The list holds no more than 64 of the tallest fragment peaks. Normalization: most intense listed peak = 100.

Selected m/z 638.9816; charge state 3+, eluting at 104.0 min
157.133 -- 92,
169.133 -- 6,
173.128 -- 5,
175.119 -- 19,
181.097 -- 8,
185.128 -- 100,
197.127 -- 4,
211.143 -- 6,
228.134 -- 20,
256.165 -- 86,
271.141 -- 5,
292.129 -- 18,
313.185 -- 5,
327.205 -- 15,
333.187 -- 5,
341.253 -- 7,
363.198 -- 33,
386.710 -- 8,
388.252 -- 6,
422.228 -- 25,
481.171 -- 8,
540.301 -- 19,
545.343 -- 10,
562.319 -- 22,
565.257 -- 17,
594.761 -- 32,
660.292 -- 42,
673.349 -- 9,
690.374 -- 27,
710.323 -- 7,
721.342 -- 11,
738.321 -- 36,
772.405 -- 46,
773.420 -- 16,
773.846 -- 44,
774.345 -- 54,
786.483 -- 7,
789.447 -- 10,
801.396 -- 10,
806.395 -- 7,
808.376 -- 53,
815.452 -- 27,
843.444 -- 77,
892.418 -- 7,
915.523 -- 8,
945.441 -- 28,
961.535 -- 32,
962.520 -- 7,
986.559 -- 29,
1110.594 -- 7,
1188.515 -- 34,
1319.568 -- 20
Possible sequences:
* ALAIAGVMGGEHSGVSDSTR	very strong
Modifications: none | Molecular formula: C78H131N25O29S | Theoretical neutral mass: 1913.9265 Da | Precursor mass error: -1.9 ppm | Cleavages seen: 12 of 19 | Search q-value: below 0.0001 | Organism: Pseudomonas aeruginosa | Residues the ladder does not order: A1-L2, G6-V7, G9-E11, G14-V15, S16-D17, S18-T19
Explained peaks: 157.133 (a2), 175.119 (y1), 185.128 (b2), 228.134 (int. AGV), 256.165 (b3), 313.185 (int. AIAG), 363.198 (y3), 565.257 (y5), 594.761 (y12++), 660.292 (y13++), 721.342 (y7), 738.321 (y15++), 773.846 (y16++), 774.345 (y16++ 13C), 808.376 (y8), 945.441 (y9), 1188.515 (y12), 1319.568 (y13)
Likely co-fragmented peptide: RPIYAGNAIATVQSSAAVK [z=3] - 388.252 (y4), 562.319 (y6), 690.374 (y7), 772.405 (b7), 789.447 (y8), 843.444 (b8)

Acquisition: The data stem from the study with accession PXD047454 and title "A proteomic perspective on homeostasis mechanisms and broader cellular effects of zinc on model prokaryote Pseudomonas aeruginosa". Organism of origin: Pseudomonas aeruginosa PAO1. The enzyme used for digestion was trypsin. Analysis was carried out on Q Exactive.